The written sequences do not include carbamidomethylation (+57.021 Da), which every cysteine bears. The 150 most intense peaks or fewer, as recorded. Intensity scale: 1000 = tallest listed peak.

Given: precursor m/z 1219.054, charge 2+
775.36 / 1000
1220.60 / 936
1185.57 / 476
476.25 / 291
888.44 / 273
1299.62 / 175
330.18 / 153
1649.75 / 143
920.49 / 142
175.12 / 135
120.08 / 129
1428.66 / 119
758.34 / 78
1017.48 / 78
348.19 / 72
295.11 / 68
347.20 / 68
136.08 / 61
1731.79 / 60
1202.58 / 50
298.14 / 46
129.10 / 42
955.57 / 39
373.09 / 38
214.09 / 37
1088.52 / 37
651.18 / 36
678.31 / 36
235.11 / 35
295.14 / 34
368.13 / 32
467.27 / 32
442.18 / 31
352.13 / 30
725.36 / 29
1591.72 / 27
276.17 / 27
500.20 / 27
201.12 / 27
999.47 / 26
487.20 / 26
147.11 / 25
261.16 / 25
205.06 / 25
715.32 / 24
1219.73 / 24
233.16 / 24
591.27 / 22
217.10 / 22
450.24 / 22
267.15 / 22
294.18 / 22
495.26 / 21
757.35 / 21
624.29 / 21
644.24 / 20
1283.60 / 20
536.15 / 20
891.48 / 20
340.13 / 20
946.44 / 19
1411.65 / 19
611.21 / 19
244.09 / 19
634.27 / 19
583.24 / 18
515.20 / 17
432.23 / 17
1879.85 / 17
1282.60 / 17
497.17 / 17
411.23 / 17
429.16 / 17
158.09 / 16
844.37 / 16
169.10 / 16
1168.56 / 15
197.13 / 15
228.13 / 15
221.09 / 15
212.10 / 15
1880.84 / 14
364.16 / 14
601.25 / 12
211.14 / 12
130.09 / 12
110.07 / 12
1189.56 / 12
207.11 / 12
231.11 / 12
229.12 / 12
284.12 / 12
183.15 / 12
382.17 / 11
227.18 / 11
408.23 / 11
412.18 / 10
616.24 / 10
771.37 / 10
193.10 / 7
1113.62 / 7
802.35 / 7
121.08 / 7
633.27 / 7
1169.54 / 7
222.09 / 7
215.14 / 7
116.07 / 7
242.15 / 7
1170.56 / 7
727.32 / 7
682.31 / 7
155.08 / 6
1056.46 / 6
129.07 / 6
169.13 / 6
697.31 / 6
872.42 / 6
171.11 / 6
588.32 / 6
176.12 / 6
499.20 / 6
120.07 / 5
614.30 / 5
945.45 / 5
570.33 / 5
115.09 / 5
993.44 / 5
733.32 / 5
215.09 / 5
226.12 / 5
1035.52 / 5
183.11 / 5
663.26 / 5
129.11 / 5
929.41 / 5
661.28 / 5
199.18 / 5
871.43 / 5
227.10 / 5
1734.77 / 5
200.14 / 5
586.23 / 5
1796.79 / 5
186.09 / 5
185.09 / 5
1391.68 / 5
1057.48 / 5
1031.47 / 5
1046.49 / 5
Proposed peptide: FSLFFM[Oxidation]GYENPAEIPSDEATR, almost certain
Mods: oxidation on M6; Elemental formula: C110H157N25O36S; Calculated mass: 2436.0944 Da; Protein match: Lactoylglutathione lyase (SFRICE_010137, A0A2H1VUV9); Location: 300-320
Interpreted peaks:
175.12 → y1+
276.17 → y2+
347.20 → y3+
476.25 → y4+
591.27 → y5+
678.31 → y6+
775.36 → y7+
888.44 → y8+
1017.48 → y9+
1088.52 → y10+
1185.57 → y11+
1299.62 → y12+
1428.66 → y13+
1591.72 → y14+
235.11 → b2+
348.19 → b3+
495.26 → b4+
158.09 → y1-NH3+
661.28 → y6-NH3+
757.35 → y7-H2O+
758.34 → y7-NH3+
999.47 → y9-H2O+
1731.79 → y16-CH4SO+
217.10 → b2-H2O+
330.18 → b3-H2O+
945.45 → b8-CH4SO+
207.11 → a2+
467.27 → a4+
169.10 → internal PA
183.11 → internal SL-H2O
183.15 → internal IP-CO
185.09 → internal PS
193.10 → internal GY-CO
201.12 → internal SL
205.06 → internal M[Oxidation]G
211.14 → internal IP
212.10 → internal NP
221.09 → internal GY
233.16 → internal LF-CO
244.09 → internal EN
261.16 → internal LF
267.15 → internal FF-CO
295.11 → internal FM[Oxidation]
295.14 → internal FF
298.14 → internal PAE
352.13 → internal FM[Oxidation]G
368.13 → internal M[Oxidation]GY
408.23 → internal LFF
411.23 → internal PAEI
429.16 → internal PSDE
497.17 → internal M[Oxidation]GYE
500.20 → internal PSDEA
515.20 → internal FM[Oxidation]GY
601.25 → internal PSDEAT
120.08 → imm F
136.08 → imm Y
121.08 → imm F iso1
176.12 → y1+ iso1

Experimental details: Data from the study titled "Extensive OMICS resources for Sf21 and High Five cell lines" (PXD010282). Species in the dataset: Spodoptera frugiperda and Trichoplusia ni. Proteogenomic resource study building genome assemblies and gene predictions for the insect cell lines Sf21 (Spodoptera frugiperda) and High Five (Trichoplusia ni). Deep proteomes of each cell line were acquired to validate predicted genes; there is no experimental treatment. Sample conditions: strain: Sf21; material: cells; extract: tryptic peptides, high pH reversed-phase prefractionated; method: MaxQuant Andromeda peak list, HCD FTMS. The peptides come from proteins digested with trypsin. Multiply charged fragments may be listed at their singly charged m/z, since the data were charge-deconvoluted.